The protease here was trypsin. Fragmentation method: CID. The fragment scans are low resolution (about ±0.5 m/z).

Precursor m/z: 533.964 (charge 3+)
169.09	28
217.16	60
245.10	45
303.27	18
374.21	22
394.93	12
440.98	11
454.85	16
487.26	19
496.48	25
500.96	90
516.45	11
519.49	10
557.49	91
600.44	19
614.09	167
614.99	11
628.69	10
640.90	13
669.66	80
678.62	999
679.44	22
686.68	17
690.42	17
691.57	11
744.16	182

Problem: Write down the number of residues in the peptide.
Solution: Peptide length = 14 residues.

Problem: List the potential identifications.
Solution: IMEILPDGSLIDKR
How sure: 99%
Other candidates: n/a

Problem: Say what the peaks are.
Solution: {"y9++": 500.96, "y10++": 557.49, "y11++": 614.09, "y12++": 678.62, "y13++": 744.16, "y13+++": 496.48, "b2+": 245.10, "b3+": 374.21, "a2+": 217.16}